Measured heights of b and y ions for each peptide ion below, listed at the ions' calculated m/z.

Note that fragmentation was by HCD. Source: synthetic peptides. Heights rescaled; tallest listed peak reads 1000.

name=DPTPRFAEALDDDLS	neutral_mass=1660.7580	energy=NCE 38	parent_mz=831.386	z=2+
No.;m/z;intensity;ion
1;106.050;27;y1
2;213.087;499;b2
3;219.134;327;y2
4;314.135;438;b3
5;393.201;24;b7 2+
6;411.187;25;b4
7;457.722;185;b8 2+
8;493.241;221;b9 2+
9;549.783;52;b10 2+
10;567.289;63;b5
11;714.357;46;b6
12;785.394;185;b7
13;914.437;709;b8
14;985.474;894;b9
15;1098.558;558;b10
16;1213.585;425;b11
17;1328.612;1000;b12
18;1348.638;121;y12
19;1443.639;319;b13

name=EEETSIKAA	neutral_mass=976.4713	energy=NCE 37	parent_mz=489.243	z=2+
No.;m/z;intensity;ion
1;161.092;231;y2
2;245.155;20;y5 2+
3;259.092;240;b2
4;289.187;1000;y3
5;295.679;17;y6 2+
6;388.135;34;b3
7;402.271;196;y4
8;489.303;294;y5
9;590.351;208;y6
10;719.393;114;y7
11;848.436;13;y8

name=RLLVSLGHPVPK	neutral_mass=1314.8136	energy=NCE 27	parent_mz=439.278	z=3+
No.;m/z;intensity;ion
1;147.113;376;y1
2;244.166;616;y2
3;289.176;127;y5 2+
4;317.687;101;y6 2+
5;383.277;229;b3
6;438.774;522;b8 2+
7;440.287;406;y4
8;482.345;199;b4
9;487.301;197;b9 2+
10;536.835;1000;b10 2+
11;569.377;285;b5
12;634.367;216;y6
13;739.482;538;b7
14;876.541;123;b8

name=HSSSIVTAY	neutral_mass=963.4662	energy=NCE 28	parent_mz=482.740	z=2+
No.;m/z;intensity;ion
1;182.081;1000;y1
2;225.098;23;b2
3;253.118;192;y2
4;306.161;36;b6 2+
5;354.166;25;y3
6;356.685;56;b7 2+
7;399.162;32;b4
8;453.234;35;y4
9;512.246;250;b5
10;611.315;231;b6
11;712.362;185;b7
12;783.400;340;b8

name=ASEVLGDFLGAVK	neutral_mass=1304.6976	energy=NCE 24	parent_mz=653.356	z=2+
No.;m/z;intensity;ion
1;147.113;50;y1
2;159.076;72;b2
3;246.181;44;y2
4;288.119;310;b3
5;317.218;28;y3
6;374.240;76;y4
7;387.187;408;b4
8;460.266;41;y9 2+
9;487.324;35;y5
10;500.271;198;b5
11;509.800;30;y10 2+
12;557.293;21;b6
13;574.322;39;y11 2+
14;617.838;16;y12 2+
15;634.392;67;y6
16;672.320;10;b7
17;749.419;92;y7
18;806.441;1000;y8
19;819.388;19;b8
20;919.525;676;y9
21;932.472;19;b9
22;1018.593;187;y10
23;1060.531;11;b11
24;1147.636;33;y11
25;1159.599;11;b12

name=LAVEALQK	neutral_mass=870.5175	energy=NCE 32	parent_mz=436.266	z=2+
No.;m/z;intensity;ion
1;147.113;129;y1
2;185.128;783;b2
3;275.171;331;y2
4;284.197;43;b3
5;344.205;46;y6 2+
6;388.255;219;y3
7;413.239;110;b4
8;459.293;450;y4
9;484.277;91;b5
10;588.335;630;y5
11;687.404;1000;y6
12;758.441;699;y7

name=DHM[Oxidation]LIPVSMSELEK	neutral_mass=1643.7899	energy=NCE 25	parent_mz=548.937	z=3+
No.;m/z;intensity;ion
1;147.113;24;y1
2;253.093;34;b2
3;257.110;6;b4 2+
4;276.155;23;y2
5;313.652;127;b5 2+
6;362.178;397;b6 2+
7;368.681;38;y6 2+
8;389.239;32;y3
9;400.129;119;b3
10;411.713;25;b7 2+
11;412.197;52;y7 2+
12;455.229;26;b8 2+
13;510.258;847;y9 2+
14;513.213;665;b4
15;518.282;32;y4
16;566.800;6;y10 2+
17;605.314;268;y5
18;626.297;986;b5
19;723.349;31;b6
20;736.355;179;y6
21;822.418;67;b7
22;823.387;1000;y7
23;909.450;27;b8
24;922.455;143;y8
25;1019.508;461;y9
26;1256.565;6;b11

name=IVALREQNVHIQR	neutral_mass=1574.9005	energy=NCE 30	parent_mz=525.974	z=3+
No.;m/z;intensity;ion
1;175.119;68;y1
2;213.160;95;b2
3;277.164;44;y4 2+
4;284.197;12;b3
5;303.178;32;y2
6;326.698;6;y5 2+
7;416.262;54;y3
8;462.767;12;b8 2+
9;553.320;102;y4
10;580.830;11;b10 2+
11;590.321;40;y9 2+
12;646.863;75;y10 2+
13;652.389;24;y5
14;682.381;1000;y11 2+
15;731.916;429;y12 2+
16;924.526;30;b8
17;1023.595;32;b9